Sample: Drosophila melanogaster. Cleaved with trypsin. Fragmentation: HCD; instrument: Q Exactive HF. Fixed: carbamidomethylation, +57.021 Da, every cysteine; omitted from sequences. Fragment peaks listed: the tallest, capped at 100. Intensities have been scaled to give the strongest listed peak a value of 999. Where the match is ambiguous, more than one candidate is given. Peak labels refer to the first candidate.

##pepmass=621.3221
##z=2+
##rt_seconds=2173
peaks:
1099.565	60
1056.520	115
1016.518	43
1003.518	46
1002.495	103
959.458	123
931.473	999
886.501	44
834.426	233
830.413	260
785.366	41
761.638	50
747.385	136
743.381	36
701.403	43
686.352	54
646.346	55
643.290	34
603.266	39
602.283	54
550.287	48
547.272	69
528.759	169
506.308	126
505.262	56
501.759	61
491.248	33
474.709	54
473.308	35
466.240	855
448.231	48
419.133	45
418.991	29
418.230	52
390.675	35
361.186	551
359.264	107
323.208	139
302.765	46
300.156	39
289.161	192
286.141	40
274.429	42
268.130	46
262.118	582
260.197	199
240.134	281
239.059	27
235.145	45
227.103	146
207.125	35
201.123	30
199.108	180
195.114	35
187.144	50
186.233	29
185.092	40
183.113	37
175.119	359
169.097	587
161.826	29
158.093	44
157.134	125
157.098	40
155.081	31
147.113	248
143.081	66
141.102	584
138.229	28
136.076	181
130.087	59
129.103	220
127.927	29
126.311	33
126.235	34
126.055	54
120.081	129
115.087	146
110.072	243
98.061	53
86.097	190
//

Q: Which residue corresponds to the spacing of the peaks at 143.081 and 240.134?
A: The gap is 97.053, which matches proline (P), residue mass 97.053.

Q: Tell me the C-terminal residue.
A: Lysine, K.

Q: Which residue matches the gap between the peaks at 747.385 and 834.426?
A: The peaks are 87.041 apart, matching serine (S) with residue mass 87.032.

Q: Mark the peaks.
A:
147.113 → y1
418.230 → y4
547.272 → y5
646.346 → y6
747.385 → y7
834.426 → y8
931.473 → y9
466.240 → y9++
501.759 → y10++
1099.565 → y11
550.287 → y11++
143.081 → b2
240.134 → b3
129.103 → y1-H2O
130.087 → y1-NH3
201.123 → y2-NH3
115.087 → a2
268.130 → internal-PST-H2O
286.141 → internal-PST
643.290 → internal-PSTVEE

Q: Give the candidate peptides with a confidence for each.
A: {"AAPAPSTVEEAAK": "confident, 99%"}

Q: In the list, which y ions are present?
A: y1, y4, y5, y6, y7, y8, y9, y10 and y11.

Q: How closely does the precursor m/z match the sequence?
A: Expected m/z 621.3222; deviation -0.2 ppm.